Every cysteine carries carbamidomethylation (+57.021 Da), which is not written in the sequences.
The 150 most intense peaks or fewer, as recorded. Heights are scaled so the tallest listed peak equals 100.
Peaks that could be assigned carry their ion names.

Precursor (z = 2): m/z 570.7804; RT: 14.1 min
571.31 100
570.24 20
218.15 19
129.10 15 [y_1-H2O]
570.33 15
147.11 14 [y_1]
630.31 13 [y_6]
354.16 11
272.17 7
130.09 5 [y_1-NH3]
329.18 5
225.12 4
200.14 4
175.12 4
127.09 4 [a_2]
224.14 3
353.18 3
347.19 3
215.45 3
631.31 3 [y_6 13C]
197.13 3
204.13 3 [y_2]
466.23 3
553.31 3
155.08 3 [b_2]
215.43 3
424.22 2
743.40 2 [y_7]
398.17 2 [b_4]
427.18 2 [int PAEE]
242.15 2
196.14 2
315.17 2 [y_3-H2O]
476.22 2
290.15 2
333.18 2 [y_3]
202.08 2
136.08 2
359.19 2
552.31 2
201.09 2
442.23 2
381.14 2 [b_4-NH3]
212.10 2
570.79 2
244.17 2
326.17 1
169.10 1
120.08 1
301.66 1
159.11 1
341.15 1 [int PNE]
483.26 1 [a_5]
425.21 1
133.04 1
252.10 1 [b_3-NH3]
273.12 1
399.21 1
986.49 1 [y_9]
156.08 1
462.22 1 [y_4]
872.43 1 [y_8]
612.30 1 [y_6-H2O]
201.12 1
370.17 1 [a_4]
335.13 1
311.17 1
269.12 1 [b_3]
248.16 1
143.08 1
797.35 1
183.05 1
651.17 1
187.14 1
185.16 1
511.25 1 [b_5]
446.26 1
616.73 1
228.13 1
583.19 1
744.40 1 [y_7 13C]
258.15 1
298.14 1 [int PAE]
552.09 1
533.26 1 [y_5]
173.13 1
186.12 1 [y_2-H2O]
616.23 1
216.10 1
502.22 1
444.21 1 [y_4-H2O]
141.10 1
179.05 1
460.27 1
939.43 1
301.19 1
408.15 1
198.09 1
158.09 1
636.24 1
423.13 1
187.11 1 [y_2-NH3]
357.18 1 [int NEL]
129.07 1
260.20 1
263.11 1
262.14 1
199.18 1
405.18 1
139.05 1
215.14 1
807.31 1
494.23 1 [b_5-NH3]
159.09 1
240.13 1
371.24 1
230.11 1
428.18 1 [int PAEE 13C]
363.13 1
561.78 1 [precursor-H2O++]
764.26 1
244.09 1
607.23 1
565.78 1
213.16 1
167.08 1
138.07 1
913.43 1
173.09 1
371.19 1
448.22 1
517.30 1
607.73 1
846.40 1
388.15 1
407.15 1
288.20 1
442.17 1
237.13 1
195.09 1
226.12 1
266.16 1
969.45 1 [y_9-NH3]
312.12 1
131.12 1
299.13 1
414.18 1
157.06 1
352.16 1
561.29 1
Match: GPNELPAEEGK (confidence 99%)
PTMs: none; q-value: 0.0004; Protein match: Sarcoplasmic/endoplasmic reticulum calcium ATPase 1 (Atp2a1, Q8R429); Species: Mus musculus; Cleavage: one end was not made by the enzyme

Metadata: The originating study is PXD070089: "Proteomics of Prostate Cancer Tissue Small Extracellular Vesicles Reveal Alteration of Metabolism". The specimen is from Mus musculus. The study compares the proteome of small extracellular vesicles isolated from orthotopic prostate tumours in nude mice with those from normal prostate tissue, to find metabolic changes linked to prostate cancer. Tumours came from implanted luciferase-labelled prostate cancer cells, and tissues were harvested after four weeks. sEVs isolated by ultracentrifugation with an iodixanol cushion; urea lysis, reduction and alkylation, acetone precipitation, trypsin digestion, C18 desalting; label-free LC-MS/MS on a Q Exactive HF. Sample details: material: prostate tissue small extracellular vesicles; extract: ultracentrifugation with iodixanol density cushion. The proteins underwent trypsin digestion. Spectra were acquired by HCD fragmentation; the instrument was Q Exactive HF.